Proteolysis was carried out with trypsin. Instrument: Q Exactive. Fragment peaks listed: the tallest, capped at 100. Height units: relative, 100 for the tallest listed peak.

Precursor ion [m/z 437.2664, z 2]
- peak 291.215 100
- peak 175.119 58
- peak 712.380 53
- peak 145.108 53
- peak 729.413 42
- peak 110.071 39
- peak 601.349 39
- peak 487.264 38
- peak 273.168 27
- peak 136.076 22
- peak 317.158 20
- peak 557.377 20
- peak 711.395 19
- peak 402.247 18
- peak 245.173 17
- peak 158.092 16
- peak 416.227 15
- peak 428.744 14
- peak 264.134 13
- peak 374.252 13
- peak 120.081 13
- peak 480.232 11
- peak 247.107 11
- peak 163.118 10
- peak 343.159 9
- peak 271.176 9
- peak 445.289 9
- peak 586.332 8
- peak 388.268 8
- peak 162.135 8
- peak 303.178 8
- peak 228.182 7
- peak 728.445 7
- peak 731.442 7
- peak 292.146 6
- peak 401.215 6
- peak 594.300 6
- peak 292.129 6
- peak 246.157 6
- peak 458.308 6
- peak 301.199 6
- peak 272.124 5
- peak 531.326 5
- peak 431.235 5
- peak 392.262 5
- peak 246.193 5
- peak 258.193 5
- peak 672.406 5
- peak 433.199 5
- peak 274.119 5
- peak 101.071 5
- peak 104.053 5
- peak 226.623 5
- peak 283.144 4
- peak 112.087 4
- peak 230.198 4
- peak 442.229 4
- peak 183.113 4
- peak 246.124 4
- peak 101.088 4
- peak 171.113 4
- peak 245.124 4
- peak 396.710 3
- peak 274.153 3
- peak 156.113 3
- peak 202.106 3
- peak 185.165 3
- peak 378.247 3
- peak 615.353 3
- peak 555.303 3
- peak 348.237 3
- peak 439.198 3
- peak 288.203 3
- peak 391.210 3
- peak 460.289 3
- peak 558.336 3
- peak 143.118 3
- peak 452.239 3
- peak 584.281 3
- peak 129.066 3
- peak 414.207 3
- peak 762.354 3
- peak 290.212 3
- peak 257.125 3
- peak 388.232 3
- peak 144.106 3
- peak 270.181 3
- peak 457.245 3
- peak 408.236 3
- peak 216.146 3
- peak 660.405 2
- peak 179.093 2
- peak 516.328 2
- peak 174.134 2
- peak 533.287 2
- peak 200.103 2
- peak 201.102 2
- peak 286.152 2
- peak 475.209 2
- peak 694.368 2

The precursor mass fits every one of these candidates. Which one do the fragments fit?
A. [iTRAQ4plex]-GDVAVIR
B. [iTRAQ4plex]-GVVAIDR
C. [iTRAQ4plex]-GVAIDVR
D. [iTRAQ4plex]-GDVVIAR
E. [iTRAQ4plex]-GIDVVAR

A ([iTRAQ4plex]-GDVAVIR). Matched b and y ions stand at 9 for A, 3 for B, 3 for C, 7 for D and 3 for E.

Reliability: 99%
Matched peaks: {"112.087": "immonium R-NH3", "145.108": "cleaved tag", "158.092": "y1-NH3", "174.134": "a1", "175.119": "y1", "270.181": "internal VAV", "271.176": "y2-NH3", "288.203": "y2", "317.158": "b2", "388.232": "a3", "416.227": "b3", "458.308": "y4", "487.264": "b4", "557.377": "y5", "558.336": "a5", "586.332": "b5", "672.406": "y6"}